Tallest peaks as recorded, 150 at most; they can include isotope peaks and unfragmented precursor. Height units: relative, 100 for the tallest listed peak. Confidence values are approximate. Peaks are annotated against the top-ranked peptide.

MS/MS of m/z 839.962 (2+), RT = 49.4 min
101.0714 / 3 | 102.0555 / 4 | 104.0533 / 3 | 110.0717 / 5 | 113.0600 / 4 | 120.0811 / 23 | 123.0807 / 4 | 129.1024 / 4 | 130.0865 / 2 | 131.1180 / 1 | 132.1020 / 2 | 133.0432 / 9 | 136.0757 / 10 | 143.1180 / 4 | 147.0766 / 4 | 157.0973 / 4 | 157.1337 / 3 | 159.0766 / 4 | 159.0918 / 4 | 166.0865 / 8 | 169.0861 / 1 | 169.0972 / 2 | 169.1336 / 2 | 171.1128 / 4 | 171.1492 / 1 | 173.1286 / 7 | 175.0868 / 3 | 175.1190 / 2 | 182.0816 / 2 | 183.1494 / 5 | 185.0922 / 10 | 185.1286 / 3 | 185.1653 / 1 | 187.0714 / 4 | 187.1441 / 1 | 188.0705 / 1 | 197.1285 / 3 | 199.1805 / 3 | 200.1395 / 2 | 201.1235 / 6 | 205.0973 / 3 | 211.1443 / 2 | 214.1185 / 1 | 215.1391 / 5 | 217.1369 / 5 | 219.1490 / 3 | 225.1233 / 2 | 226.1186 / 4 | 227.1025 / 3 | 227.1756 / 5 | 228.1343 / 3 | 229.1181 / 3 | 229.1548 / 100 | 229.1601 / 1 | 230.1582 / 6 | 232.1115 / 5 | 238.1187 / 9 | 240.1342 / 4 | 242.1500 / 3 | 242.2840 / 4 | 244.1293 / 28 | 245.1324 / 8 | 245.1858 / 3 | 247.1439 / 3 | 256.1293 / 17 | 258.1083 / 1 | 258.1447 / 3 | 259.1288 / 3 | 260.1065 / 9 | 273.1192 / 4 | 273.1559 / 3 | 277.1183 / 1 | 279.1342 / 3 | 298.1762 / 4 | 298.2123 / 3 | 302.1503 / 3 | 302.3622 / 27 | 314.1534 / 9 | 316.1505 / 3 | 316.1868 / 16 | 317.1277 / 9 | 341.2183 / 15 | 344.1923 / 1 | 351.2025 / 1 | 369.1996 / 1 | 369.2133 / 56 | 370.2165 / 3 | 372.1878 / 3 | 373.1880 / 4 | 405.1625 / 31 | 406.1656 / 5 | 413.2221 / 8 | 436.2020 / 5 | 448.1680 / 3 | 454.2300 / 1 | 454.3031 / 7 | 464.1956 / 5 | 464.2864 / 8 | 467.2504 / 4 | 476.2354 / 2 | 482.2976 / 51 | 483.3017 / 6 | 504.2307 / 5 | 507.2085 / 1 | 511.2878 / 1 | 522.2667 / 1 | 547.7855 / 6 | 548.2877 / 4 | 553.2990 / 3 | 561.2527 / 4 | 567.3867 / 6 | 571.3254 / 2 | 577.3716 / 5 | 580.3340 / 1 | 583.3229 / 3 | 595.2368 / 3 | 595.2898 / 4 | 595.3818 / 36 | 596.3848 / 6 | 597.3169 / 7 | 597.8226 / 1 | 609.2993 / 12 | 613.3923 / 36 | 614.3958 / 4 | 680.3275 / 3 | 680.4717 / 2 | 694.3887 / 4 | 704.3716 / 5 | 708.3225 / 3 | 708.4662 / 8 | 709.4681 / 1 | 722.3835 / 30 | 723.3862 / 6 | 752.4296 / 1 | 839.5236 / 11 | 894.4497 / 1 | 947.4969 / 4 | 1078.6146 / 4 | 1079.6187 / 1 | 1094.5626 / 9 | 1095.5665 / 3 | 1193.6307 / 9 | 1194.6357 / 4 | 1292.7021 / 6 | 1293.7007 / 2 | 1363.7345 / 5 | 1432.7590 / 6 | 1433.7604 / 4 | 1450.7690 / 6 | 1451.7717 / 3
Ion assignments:
m/z 132.10: y(1)
m/z 229.15: y(2)
m/z 316.19: y(3)
m/z 201.12: b(2)
m/z 316.15: b(3)
m/z 609.30: b(6)
m/z 722.38: b(7)
m/z 947.50: b(9)
m/z 1094.56: b(10)
m/z 547.79: b(10)^2
m/z 1193.63: b(11)
m/z 597.32: b(11)^2
m/z 1292.70: b(12)
m/z 1363.73: b(13)
m/z 1450.77: b(14)
m/z 211.14: y(2)-H2O
m/z 298.18: y(3)-H2O
m/z 369.21: y(4)-H2O
m/z 454.23: b(5)-H2O
m/z 704.37: b(7)-H2O
m/z 1432.76: b(14)-H2O
m/z 173.13: a(2)
m/z 694.39: a(7)
m/z 238.12: int(ASP-H2O)
m/z 240.13: int(VAS-H2O)
m/z 256.13: int(ASP)
m/z 258.14: int(VAS)
m/z 373.19: int(PQF)
m/z 571.33: int(PQFVV)
m/z 101.07: imm. Q
m/z 110.07: imm. H
m/z 120.08: imm. F
m/z 230.16: y(2) 13C
m/z 370.22: y(4)-H2O 13C
m/z 548.29: b(10)^2 13C
m/z 597.82: b(11)^2 13C
m/z 723.39: b(7) 13C
m/z 1095.57: b(10) 13C
m/z 1194.64: b(11) 13C
m/z 1293.70: b(12) 13C
m/z 1433.76: b(14)-H2O 13C
m/z 1451.77: b(14) 13C
Top hit: SIDGVHIPQFVVASPL
Confidence in the match: high, 99%
Chemical formula: C78H123N19O22
Theoretical neutral mass: 1677.9090 Da
Bonds covered: 11 of 15
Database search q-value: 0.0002
From protein: UDP-N-acetylmuramoyl-tripeptide--D-alanyl-D-alanine ligase (murF, A0AAN5PGV8)
Neutral mass: 1677.909 Da
Specificity: one end was not made by the enzyme

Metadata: Taxonomy: Legionella pneumophila. The digest was prepared with trypsin. Note that the data were acquired on Q Exactive with HCD fragmentation.